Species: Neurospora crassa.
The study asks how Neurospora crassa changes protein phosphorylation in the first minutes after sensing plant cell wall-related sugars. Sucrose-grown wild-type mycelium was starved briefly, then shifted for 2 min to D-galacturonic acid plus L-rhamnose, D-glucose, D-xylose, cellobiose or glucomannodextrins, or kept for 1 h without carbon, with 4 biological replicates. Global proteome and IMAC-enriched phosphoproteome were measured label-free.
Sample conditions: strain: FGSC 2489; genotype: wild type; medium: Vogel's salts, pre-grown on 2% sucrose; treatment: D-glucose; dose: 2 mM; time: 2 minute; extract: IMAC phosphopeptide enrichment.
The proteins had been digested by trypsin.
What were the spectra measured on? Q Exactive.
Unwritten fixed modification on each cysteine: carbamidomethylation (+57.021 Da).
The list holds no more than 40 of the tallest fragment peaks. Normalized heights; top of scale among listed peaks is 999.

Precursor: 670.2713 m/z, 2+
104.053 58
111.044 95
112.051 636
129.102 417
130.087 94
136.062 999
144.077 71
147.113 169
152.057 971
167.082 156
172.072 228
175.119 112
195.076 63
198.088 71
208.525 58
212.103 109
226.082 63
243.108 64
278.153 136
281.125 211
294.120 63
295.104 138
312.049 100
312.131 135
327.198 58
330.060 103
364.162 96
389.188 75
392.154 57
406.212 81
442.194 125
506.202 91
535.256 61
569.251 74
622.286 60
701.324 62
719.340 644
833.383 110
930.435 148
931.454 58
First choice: NGAS[Phospho]PNPSEQMK (99%)
Mods: phosphorylation on S4
Molecular formula: C50H83N16O23PS
Error: +0.4 ppm
Bonds covered: 10 of 11
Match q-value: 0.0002
Protein's organism: Neurospora crassa
Neutral mass: 1338.528 Da
Marked peaks:
imm. M	104.053
y1-H2O	129.102
y1-NH3	130.087
a2	144.077
y1	147.113
b2	172.072
b3-NH3	226.082
b3	243.108
y2	278.153
b4-H3PO4	312.131
y3-NH3	389.188
y3	406.212
internal PSEQ	442.194
y4	535.256
y5	622.286
y6-H2O	701.324
y6	719.340
y7	833.383
y8	930.435